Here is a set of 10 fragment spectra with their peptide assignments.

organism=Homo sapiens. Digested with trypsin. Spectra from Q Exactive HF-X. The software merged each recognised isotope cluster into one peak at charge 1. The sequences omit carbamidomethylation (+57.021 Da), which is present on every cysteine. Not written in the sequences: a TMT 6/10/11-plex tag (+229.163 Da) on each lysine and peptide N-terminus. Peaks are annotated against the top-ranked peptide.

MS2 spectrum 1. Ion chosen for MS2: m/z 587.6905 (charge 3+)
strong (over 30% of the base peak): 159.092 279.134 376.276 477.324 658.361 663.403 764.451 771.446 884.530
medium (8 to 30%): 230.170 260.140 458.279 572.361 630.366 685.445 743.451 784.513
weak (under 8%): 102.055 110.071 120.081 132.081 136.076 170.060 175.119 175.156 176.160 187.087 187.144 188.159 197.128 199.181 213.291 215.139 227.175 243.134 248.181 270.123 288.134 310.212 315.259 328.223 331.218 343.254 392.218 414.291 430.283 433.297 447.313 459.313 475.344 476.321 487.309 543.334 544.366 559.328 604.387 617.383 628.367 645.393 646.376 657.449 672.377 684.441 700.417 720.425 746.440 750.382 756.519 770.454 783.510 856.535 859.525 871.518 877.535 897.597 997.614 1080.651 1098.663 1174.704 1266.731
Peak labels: y1 at 376.276, y2 at 477.324, y3 at 663.403, y4 at 764.451, y5 at 877.535, b1 at 343.254, b2 at 458.279, b4 at 658.361, b5 at 771.446, b6 at 884.530, b7 at 997.614, b8 at 1098.663, y2-H2O at 459.313, y3-H2O at 645.393, y3-NH3 at 646.376, y4-H2O at 746.440, y5-H2O at 859.525, b8-H2O at 1080.651, b9-H2O at 1266.731, a1 at 315.259, a2 at 430.283, a3 at 559.328, a4 at 630.366, a5 at 743.451, a6 at 856.535, int. IT-CO at 187.144, int. IT-H2O at 197.128, int. IL-CO at 199.181, int. IT at 215.139, int. IL at 227.175, int. TW-CO at 260.140, int. TW-H2O at 270.123, int. TW at 288.134, int. LIT-H2O at 310.212, int. LIT at 328.223, imm. E at 102.055, imm. W at 159.092, cleaved tag at 230.170
Assignment: IDEAILITWTK (confidence 99%)
Organism: Homo sapiens

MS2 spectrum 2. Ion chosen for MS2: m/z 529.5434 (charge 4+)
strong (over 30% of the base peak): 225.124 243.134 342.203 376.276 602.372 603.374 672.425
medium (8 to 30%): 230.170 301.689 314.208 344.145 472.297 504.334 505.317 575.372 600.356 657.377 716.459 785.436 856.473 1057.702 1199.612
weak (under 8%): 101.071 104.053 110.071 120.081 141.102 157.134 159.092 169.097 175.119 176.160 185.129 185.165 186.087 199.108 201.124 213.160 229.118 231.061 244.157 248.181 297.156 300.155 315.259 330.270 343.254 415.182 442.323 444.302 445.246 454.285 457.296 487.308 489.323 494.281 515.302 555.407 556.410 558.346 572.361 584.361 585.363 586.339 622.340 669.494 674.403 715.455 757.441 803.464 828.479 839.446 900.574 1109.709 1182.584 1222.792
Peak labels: y1 at 376.276, y2 at 504.334, y3 at 575.372, y4 at 672.425, y5 at 803.464, b1 at 343.254, b2 at 472.297, b3 at 600.356, b4 at 657.377, b5 at 785.436, b6 at 856.473, b9 at 1199.612, y2-NH3 at 487.308, y2-NH3 2+ at 244.157, y3-NH3 at 558.346, b2-H2O at 454.285, b6-NH3 at 839.446, b9-NH3 at 1182.584, a1 at 315.259, a2 at 444.302, a3 at 572.361, a5 at 757.441, a6 at 828.479, int. PAQ at 297.156, int. AID at 300.155, int. IDD at 344.145, int. AIDD at 415.182, imm. Q at 101.071, imm. M at 104.053, cleaved tag at 230.170
Assignment: LEQGQAIDDLMPAQK (confidence 99%)
Organism: Homo sapiens

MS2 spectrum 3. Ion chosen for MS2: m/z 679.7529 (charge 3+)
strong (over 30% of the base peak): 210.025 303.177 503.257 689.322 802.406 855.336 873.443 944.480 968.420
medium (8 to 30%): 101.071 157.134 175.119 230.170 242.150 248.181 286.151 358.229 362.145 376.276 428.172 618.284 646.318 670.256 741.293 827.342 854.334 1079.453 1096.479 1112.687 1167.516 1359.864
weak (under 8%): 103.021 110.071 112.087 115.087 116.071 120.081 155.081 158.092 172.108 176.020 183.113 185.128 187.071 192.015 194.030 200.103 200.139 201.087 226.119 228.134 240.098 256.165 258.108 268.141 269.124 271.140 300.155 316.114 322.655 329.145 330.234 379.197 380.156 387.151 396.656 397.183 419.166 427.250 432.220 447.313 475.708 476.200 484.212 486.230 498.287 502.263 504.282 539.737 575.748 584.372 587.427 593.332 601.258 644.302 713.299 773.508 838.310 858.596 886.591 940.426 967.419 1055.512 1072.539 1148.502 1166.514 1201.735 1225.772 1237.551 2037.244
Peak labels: y1 at 376.276, y2 at 447.313, y3 at 584.372, b1 at 587.427, b2 at 773.508, b3 at 886.591, b5 at 1112.687, b6 at 1225.772, a3 at 858.596, parent at 2037.244, imm. H at 110.071, cleaved tag at 230.170
Assignment: KWLPELVEHAK (confidence 90%)
Organism: Homo sapiens

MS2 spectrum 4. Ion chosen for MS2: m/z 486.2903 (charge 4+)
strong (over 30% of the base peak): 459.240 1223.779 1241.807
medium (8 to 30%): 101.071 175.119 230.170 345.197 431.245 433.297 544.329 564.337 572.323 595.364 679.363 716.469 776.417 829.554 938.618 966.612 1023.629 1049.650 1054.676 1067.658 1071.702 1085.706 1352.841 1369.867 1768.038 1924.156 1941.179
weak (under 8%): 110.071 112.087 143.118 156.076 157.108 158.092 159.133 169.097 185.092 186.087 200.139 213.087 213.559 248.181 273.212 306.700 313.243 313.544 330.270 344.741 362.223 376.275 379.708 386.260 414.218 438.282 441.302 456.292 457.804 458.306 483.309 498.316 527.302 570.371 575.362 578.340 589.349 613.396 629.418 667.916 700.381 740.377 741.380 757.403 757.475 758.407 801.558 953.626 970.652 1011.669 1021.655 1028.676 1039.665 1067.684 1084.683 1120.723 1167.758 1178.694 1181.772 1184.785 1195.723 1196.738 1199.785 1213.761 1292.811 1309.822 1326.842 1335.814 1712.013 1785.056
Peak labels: y1 at 376.275, y2 at 433.297, y3 at 564.337, y4 at 679.363, y5 at 776.417, b2 at 716.469, b3 at 829.554, b4 at 966.612, b5 at 1067.658, y5-H2O at 758.407, y5-H2O 2+ at 379.708, b5-H2O at 1049.650, a3 at 801.558, a4 at 938.618, a5 at 1039.665, imm. H at 110.071, cleaved tag at 230.170
Assignment: KEIHTVPDMGK (confidence 99%)
Organism: Homo sapiens

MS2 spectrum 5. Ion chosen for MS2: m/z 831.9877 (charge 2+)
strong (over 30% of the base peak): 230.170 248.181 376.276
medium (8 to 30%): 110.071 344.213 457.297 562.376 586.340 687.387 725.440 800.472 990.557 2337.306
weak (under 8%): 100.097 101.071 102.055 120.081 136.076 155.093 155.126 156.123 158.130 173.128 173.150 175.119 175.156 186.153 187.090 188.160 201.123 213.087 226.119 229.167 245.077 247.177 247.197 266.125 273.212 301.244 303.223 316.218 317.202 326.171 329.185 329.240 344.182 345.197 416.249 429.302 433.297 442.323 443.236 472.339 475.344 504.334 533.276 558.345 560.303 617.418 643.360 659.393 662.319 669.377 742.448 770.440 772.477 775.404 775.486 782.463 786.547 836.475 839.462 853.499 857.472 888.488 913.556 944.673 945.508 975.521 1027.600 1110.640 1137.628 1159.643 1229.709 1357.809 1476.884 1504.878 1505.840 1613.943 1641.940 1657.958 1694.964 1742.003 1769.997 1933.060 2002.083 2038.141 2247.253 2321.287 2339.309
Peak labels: y1 at 376.276, y2 at 504.334, y3 at 617.418, y5 at 775.486, b1 at 317.202, b3 at 533.276, b4 at 662.319, b5 at 775.404, b6 at 888.488, b7 at 975.521, b9 at 1159.643, imm. Q at 101.071, imm. E at 102.055, cleaved tag at 230.170
Assignment: SSEELLSALQK (confidence 90%)
Organism: Homo sapiens

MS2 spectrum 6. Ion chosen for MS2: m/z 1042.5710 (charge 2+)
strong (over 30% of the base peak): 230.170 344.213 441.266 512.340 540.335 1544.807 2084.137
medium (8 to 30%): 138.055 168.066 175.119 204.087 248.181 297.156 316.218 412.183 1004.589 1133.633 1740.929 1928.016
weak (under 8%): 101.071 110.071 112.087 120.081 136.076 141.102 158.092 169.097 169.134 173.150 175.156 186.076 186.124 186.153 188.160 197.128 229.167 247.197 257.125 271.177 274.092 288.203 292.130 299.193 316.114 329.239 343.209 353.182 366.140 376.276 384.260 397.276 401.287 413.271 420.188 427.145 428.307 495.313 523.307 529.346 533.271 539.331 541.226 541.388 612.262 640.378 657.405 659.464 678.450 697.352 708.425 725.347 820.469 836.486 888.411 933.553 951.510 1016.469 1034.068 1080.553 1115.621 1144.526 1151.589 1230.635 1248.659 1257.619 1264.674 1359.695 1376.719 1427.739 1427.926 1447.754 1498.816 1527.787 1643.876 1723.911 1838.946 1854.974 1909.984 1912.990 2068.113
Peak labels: y1 at 175.119, y2 at 288.203, y3 at 401.287, y4 at 529.346, y5 at 657.405, y6 at 820.469, y7 at 933.553, y8 at 1004.589, y9 at 1133.633, y10 at 1248.659, y11 at 1376.719, y12 at 1447.754, y13 at 1544.807, y14 at 1643.876, y15 at 1740.929, b1 at 344.213, b2 at 441.266, b3 at 540.335, b5 at 708.425, b6 at 836.486, b7 at 951.510, b8 at 1080.553, b9 at 1151.589, b10 at 1264.674, b11 at 1427.739, y1-NH3 at 158.092, y2-NH3 at 271.177, y3-NH3 at 384.260, y5-NH3 at 640.378, y9-H2O at 1115.621, y11-NH3 at 1359.695, y13-NH3 at 1527.787, y15-NH3 at 1723.911, b3-NH3 at 523.307, a1 at 316.218, a2 at 413.271, a3 at 512.340, parent-NH3 2+ at 1034.068, parent at 2084.137, int. PA-CO at 141.102, int. PA at 169.097, int. PV-CO at 169.134, int. PV at 197.128, int. QQ at 257.125, int. YQ at 292.130, int. PAQ at 297.156, int. DEA at 316.114, int. PAQD at 412.183, int. YQQ at 420.188, int. LYQQ at 533.271, int. PAQDE at 541.226, int. PAQDEA at 612.262, imm. Q at 101.071, imm. R-NH3 at 112.087, imm. Y at 136.076, cleaved tag at 230.170
Assignment: NPVPAQDEALYQQLLR (confidence 99%)
Organism: Homo sapiens

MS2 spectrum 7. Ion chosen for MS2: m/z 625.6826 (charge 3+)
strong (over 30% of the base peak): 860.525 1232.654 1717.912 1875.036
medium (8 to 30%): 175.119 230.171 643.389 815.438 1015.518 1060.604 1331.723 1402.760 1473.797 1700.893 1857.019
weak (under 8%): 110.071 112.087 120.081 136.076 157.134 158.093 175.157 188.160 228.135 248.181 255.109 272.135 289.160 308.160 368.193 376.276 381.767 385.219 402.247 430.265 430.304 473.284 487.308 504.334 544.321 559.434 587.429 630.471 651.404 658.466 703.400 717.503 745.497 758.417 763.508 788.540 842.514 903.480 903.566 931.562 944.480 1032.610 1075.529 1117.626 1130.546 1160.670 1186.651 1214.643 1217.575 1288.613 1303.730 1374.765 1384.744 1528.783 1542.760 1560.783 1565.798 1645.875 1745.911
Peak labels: y1 at 175.119, y2 at 289.160, y3 at 402.247, y4 at 473.284, y5 at 544.321, y6 at 643.389, y7 at 758.417, y8 at 815.438, y9 at 944.480, y10 at 1015.518, y11 at 1130.546, y12 at 1217.575, y13 at 1288.613, b1 at 587.429, b2 at 658.466, b3 at 745.497, b4 at 860.525, b5 at 931.562, b6 at 1060.604, b7 at 1117.626, b8 at 1232.654, b9 at 1331.723, b10 at 1402.760, b11 at 1473.797, y1-NH3 at 158.093, y2-NH3 at 272.135, y3-NH3 at 385.219, b4-H2O at 842.514, b8-H2O at 1214.643, b10-H2O at 1384.744, a1 at 559.434, a2 at 630.471, a3 at 717.503, a5 at 903.566, a6 at 1032.610, a9 at 1303.730, a10 at 1374.765, parent at 1875.036, int. LN at 228.135, imm. R-NH3 at 112.087, cleaved tag at 230.171
Assignment: KASDAEGDVAALNR (confidence 99%)
Organism: Homo sapiens

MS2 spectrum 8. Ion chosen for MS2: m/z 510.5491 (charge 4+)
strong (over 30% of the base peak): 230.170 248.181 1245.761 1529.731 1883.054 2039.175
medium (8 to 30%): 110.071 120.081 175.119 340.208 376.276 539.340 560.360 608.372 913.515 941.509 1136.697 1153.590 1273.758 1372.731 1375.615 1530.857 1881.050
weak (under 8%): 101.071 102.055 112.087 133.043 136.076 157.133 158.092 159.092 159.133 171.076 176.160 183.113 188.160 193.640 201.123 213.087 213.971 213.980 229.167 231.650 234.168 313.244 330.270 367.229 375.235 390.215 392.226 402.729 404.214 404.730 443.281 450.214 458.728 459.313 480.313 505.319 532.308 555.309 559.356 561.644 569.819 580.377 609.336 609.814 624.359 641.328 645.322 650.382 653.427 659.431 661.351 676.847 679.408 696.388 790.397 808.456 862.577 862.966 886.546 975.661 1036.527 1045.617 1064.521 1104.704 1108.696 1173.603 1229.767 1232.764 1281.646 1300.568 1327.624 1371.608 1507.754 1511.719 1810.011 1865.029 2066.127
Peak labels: y1 at 376.276, y2 at 505.319, y3 at 862.577, y4 at 975.661, y5 at 1104.704, y6 at 1232.764, b1 2+ at 193.640, b4 2+ at 404.214, b6 at 1064.521, b9 3+ at 555.309, y6-NH3 2+ at 608.372, b2-NH3 at 532.308, b3-NH3 at 661.351, b4-NH3 at 790.397, a3 at 650.382, a6 at 1036.527, parent at 2039.175, imm. Q at 101.071, imm. E at 102.055, imm. R-NH3 at 112.087, imm. Y at 136.076, cleaved tag at 230.170
Assignment: RYEEQELKEK (confidence 90%)
Organism: Homo sapiens

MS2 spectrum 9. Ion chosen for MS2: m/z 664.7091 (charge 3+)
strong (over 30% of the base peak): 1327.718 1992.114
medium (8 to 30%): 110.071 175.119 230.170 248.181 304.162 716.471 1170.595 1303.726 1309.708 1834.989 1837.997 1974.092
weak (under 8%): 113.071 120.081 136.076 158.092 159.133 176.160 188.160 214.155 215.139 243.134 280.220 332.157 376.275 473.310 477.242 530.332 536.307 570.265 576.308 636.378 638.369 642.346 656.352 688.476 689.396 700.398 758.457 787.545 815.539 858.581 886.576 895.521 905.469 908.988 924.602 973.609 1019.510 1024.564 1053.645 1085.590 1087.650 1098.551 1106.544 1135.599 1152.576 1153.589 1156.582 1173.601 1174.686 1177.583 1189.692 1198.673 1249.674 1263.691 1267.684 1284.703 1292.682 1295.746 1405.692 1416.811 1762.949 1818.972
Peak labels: y1 at 175.119, y4 at 716.471, y5 at 815.539, y7 at 973.609, b6 at 1019.510, b8 at 1177.583, y1-NH3 at 158.092, parent at 1992.114, imm. F at 120.081, cleaved tag at 230.170
Assignment: QEFQAWTGVKPSR (confidence 90%)
Organism: Homo sapiens

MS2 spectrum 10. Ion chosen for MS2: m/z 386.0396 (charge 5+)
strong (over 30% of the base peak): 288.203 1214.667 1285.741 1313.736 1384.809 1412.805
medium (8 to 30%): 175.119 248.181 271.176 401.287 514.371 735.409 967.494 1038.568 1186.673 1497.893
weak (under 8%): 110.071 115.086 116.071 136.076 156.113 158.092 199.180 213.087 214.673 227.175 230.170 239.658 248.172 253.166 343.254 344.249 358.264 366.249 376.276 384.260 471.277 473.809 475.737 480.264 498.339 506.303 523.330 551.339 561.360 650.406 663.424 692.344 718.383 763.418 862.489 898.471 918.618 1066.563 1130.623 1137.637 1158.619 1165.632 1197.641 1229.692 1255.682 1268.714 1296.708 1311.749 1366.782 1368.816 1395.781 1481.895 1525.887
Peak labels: y1 at 175.119, y2 at 288.203, y3 at 401.287, y4 at 514.371, b1 at 343.254, b11 at 1412.805, b12 at 1525.887, y1-NH3 at 158.092, y2-NH3 at 271.176, y3-NH3 at 384.260, y9-NH3 2+ at 471.277, b11-NH3 at 1395.781, a11 at 1384.809, a12 at 1497.893, cleaved tag at 230.170
Assignment: LNERIIATSQGLLIR (confidence 90%)
Organism: Homo sapiens